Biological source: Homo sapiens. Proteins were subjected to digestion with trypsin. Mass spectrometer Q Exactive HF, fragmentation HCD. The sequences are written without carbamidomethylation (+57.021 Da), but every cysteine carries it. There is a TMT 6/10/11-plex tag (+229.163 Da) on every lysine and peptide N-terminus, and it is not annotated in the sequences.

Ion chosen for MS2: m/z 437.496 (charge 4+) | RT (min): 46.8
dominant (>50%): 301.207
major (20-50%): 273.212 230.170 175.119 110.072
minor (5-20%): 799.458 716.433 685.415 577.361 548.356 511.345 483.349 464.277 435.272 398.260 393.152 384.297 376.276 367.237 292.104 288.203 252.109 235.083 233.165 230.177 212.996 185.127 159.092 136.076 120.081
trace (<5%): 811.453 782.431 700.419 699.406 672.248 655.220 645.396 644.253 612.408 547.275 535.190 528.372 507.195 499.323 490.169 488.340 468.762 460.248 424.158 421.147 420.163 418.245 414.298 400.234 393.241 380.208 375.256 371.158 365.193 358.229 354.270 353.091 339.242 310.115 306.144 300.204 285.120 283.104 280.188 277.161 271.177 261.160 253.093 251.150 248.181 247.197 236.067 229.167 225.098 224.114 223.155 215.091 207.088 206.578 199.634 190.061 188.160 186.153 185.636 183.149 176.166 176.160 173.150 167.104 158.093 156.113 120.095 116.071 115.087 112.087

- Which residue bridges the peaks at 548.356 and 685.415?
  Spacing 137.059 -> histidine (H), residue mass 137.059.

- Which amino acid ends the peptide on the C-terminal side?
  R, that is, arginine.

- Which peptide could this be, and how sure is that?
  {"APLQGDHNHLFIR": "very strong, 99%"}

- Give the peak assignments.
  110.07 -> imm(H); 112.09 -> imm(R-NH3); 120.08 -> imm(F); 158.09 -> y(1)-NH3; 175.12 -> y(1); 223.16 -> int HL-CO; 224.11 -> int HN-CO; 225.10 -> int DH-CO; 230.17 -> cleaved tag; 233.17 -> int LF-CO; 251.15 -> int HL; 252.11 -> int HN; 253.09 -> int DH; 261.16 -> int LF; 271.18 -> y(2)-NH3; 273.21 -> a(1); 288.20 -> y(2); 301.21 -> b(1); 310.12 -> int GDH; 365.19 -> int NHL; 398.26 -> b(2); 400.23 -> y(6) 2+; 418.25 -> y(3)-NH3; 424.16 -> int GDHN; 435.27 -> y(3); 460.25 -> y(7)-NH3 2+; 468.76 -> y(7) 2+; 483.35 -> a(3); 511.35 -> b(3); 548.36 -> y(4); 685.42 -> y(5); 782.43 -> y(6)-NH3; 799.46 -> y(6); 811.45 -> b(6)

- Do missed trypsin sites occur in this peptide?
  None were missed.

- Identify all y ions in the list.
  y1, y2, y3, y4, y5, y6 and y7.

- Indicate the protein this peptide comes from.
  RNA polymerase-associated protein LEO1 (LEO1, Q8WVC0), residues 462 to 474.

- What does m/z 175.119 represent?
  That's y(1) at m/z 175.119, in other words the last residue (R), charge 1+.